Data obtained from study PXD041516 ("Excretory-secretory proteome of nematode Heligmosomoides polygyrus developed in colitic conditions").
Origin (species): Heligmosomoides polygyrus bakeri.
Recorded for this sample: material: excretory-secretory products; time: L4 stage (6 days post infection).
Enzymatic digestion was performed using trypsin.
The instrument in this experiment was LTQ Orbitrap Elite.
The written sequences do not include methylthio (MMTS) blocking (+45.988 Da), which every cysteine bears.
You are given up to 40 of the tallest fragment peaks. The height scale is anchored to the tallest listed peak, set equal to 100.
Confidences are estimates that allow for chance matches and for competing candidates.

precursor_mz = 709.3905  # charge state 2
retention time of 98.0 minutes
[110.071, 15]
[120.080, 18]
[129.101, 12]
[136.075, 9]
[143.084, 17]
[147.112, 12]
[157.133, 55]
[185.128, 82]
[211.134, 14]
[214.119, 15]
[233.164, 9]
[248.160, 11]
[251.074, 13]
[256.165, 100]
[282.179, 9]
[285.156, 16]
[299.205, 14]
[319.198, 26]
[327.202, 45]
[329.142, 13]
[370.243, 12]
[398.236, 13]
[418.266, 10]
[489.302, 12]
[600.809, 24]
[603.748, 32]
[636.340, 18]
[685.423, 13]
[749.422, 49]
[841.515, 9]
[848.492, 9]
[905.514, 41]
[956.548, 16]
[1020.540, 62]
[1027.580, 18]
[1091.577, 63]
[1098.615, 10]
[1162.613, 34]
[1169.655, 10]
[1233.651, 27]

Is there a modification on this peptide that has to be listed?
Affirmative: oxidation on M10.

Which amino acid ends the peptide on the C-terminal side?
K (lysine).

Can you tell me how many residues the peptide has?
The peptide is 15 residues long.

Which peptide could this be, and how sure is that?
  ALAAADGVLM[+15.9949]AVATK 0.99

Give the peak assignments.
129.101 y1-H2O | 147.112 y1 | 157.133 a2 | 185.128 b2 | 214.119 internal AAA | 248.160 y2 | 256.165 b3 | 299.205 a4 | 319.198 y3 | 327.202 b4 | 370.243 a5 | 398.236 b5 | 418.266 y4 | 489.302 y5 | 636.340 y6 | 685.423 y7-CH4SO | 749.422 y7 | 841.515 y9-CH4SO | 848.492 y8 | 905.514 y9 | 1020.540 y10 | 1027.580 y11-CH4SO | 1091.577 y11 | 1098.615 y12-CH4SO | 1162.613 y12 | 1169.655 y13-CH4SO | 1233.651 y13

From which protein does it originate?
SERPIN domain-containing protein (HPBE_LOCUS3451, A0A183FBA8), residues 62 to 76.

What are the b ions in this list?
b2, b3, b4 and b5.